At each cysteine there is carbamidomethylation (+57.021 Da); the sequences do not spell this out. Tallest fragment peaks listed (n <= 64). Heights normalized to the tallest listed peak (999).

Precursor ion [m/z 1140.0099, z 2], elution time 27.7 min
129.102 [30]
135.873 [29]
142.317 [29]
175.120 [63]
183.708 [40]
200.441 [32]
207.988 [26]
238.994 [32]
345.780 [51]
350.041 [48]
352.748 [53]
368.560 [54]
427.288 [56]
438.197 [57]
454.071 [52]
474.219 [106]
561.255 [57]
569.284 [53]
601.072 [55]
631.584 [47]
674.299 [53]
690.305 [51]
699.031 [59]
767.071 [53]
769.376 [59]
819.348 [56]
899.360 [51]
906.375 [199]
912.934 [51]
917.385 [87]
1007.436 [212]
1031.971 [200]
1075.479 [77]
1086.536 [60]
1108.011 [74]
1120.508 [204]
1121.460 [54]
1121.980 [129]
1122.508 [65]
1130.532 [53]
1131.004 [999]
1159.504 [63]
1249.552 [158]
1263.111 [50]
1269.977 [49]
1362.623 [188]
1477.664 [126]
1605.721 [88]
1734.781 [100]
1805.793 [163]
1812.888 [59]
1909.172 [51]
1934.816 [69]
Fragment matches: y1 = 175.12; b4 = 474.22; y4 = 561.26; b6 = 674.30; y5 = 690.31; y6 = 819.35; b8-H2O = 899.36; y7 = 906.38; b8 = 917.39; y8 = 1007.44; y17^2 = 1031.97; y18^2 = 1075.48; y9 = 1120.51; p-H2O^2 = 1131.00; b10 = 1159.50; y10 = 1249.55; y11 = 1362.62; y12 = 1477.66; y13 = 1605.72; y14 = 1734.78; y15 = 1805.79; y16 = 1934.82
Top hit: ESKEAEQDLELTSEEEQER
Match confidence: confident, 99%
Formula: C91H147N25O43
Calculated mass: 2278.0085 Da
Explained intensity: 68%
Backbone bonds with an ion: 16 of 18
Residues whose order the peaks leave open: E16-E18

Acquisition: Recorded for this sample: run type: standard. Ions fragmented via HCD. Material: synthetic peptides.